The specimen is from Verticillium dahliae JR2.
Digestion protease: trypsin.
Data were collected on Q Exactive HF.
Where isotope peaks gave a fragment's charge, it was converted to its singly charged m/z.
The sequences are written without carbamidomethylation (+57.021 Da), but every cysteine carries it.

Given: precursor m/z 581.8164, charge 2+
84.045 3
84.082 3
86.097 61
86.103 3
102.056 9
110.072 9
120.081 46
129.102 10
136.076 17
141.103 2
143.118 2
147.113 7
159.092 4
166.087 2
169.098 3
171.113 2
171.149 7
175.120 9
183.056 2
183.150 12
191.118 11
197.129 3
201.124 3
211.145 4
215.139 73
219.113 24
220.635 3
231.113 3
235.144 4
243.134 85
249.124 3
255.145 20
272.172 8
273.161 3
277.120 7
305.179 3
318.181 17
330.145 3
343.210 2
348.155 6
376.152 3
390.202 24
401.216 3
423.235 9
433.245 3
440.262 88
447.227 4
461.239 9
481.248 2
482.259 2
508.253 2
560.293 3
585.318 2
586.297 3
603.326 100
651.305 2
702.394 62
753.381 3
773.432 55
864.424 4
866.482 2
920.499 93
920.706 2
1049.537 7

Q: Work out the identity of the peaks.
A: y5 at 603.326; y8 at 920.499; y4 at 440.262; b2 at 243.134; a2 at 215.139; y6 at 702.394; immonium L/I at 86.097; y7 at 773.432; immonium F at 120.081; b3 at 390.202; int FA at 219.113; y2-NH3 at 255.145; int FAV at 318.181; immonium Y at 136.076; int FA-CO at 191.118; b4 at 461.239; y1 at 175.120; immonium E at 102.056; y4-NH3 at 423.235; y2 at 272.172; y9 at 1049.537; int EF at 277.120; int EFA at 348.155; int EFAV at 447.227; int EF-CO at 249.124; int EFA-H2O at 330.145; y5-NH3 at 586.297; immonium E-H2O at 84.045; int PA at 169.098; a4 at 433.245; int AV-CO at 143.118; int PA-CO at 141.103; y3 at 343.210; int FAVY at 481.248; int AV at 171.113

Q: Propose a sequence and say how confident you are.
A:
1. LEFAVYPAPR [secure, 99%]

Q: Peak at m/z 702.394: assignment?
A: The peak at m/z 702.394 is assigned to y6, which represents the last 6 residues (VYPAPR), charge 1+.